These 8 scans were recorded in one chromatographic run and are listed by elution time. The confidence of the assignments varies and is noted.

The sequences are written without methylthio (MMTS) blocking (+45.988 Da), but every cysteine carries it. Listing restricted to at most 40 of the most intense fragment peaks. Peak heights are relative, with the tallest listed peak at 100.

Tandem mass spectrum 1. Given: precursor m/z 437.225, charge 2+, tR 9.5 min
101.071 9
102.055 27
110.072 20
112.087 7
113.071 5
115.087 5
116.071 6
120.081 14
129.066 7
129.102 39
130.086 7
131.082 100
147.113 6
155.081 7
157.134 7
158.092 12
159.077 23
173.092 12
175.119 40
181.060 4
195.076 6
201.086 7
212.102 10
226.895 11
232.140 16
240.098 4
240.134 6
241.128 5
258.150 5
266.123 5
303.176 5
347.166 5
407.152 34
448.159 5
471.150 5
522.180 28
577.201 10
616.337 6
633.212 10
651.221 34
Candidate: QEAEQLR
Confidence in the match: 40%
Competing matches: other, 60%
Annotated peaks:
101.071 9 a1
102.055 27 imm E
110.072 20 n/a
112.087 7 imm R-NH3
113.071 5 n/a
115.087 5 n/a
116.071 6 n/a
120.081 14 n/a
129.066 7 n/a
129.102 39 n/a
130.086 7 n/a
131.082 100 n/a
147.113 6 n/a
155.081 7 n/a
157.134 7 n/a
158.092 12 y1-NH3
159.077 23 n/a
173.092 12 n/a
175.119 40 y1
181.060 4 n/a
195.076 6 n/a
201.086 7 n/a
212.102 10 n/a
226.895 11 n/a
232.140 16 n/a
240.098 4 b2-H2O
240.134 6 n/a
241.128 5 n/a
258.150 5 n/a
266.123 5 n/a
303.176 5 n/a
347.166 5 n/a
407.152 34 n/a
448.159 5 n/a
471.150 5 n/a
522.180 28 n/a
577.201 10 n/a
616.337 6 y5
633.212 10 n/a
651.221 34 n/a

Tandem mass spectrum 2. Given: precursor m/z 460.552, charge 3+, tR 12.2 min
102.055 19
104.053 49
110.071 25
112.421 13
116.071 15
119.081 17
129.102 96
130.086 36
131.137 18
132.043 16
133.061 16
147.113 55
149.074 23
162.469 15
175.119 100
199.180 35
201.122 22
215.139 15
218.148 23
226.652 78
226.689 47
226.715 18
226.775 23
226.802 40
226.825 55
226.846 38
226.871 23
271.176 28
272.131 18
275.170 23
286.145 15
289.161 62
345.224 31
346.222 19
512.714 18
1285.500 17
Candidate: no confident match

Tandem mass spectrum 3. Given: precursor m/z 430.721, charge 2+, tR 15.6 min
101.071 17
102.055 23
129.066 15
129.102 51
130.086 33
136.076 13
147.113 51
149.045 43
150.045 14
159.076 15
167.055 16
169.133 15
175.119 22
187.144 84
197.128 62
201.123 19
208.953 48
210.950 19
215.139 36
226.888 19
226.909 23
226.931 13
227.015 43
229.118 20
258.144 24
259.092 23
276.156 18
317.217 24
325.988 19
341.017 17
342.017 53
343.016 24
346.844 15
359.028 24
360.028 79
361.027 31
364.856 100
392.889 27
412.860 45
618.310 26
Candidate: ELGTPSEK
Confidence in the match: 55%
Competing matches: ELGEDGLK, 20%; other, 25%
Different peptides fit this precursor.
Annotated peaks, assuming the first:
101.071 17 n/a
102.055 23 a1
129.066 15 n/a
129.102 51 y1-H2O
130.086 33 y1-NH3
136.076 13 n/a
147.113 51 y1
149.045 43 n/a
150.045 14 n/a
159.076 15 n/a
167.055 16 n/a
169.133 15 n/a
175.119 22 n/a
187.144 84 n/a
197.128 62 n/a
201.123 19 n/a
208.953 48 n/a
210.950 19 n/a
215.139 36 a2
226.888 19 n/a
226.909 23 n/a
226.931 13 n/a
227.015 43 n/a
229.118 20 n/a
258.144 24 y2-H2O
259.092 23 n/a
276.156 18 y2
317.217 24 n/a
325.988 19 n/a
341.017 17 n/a
342.017 53 n/a
343.016 24 n/a
346.844 15 n/a
359.028 24 n/a
360.028 79 n/a
361.027 31 n/a
364.856 100 n/a
392.889 27 n/a
412.860 45 n/a
618.310 26 y6

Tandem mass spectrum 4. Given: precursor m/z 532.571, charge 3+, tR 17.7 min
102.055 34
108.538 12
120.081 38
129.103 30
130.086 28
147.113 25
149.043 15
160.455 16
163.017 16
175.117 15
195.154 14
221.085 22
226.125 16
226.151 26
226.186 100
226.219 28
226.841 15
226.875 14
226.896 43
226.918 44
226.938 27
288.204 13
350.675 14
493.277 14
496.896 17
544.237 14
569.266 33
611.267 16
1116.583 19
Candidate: not identified

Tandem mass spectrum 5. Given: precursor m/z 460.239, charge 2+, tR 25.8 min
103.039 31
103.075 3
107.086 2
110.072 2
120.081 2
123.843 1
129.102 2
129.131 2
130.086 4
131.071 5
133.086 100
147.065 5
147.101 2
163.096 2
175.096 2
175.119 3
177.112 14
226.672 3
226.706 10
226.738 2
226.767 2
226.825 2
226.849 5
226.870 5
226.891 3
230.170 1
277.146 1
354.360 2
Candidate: no confident match

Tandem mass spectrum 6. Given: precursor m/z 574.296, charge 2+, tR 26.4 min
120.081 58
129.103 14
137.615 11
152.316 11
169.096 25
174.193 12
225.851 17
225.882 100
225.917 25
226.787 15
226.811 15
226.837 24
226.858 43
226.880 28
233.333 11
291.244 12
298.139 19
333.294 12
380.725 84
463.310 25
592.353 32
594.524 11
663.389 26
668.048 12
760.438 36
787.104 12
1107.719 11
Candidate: no reliable match

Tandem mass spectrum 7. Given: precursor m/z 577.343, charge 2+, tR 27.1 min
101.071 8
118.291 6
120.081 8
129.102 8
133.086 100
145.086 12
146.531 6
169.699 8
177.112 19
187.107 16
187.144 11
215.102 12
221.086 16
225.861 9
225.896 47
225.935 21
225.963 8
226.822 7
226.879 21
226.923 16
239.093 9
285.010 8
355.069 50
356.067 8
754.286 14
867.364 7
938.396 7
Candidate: none found

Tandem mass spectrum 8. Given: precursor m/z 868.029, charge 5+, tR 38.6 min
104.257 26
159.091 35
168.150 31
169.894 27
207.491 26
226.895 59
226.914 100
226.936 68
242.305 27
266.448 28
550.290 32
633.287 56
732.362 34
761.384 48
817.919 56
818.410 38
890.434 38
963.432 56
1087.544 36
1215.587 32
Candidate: no reliable match

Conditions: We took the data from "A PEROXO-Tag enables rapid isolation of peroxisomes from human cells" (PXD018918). Sampled organism(s): Homo sapiens. Experimental condition: strain: HEK293T; material: peroxisome immunoprecipitate; extract: anti-HA immunoprecipitation (PEROXO-IP); pool: Control-PEROXO and HA-PEROXO cells combined, high pH fractionated. Cleavage enzyme: trypsin. Instrument: Q Exactive HF-X, HCD.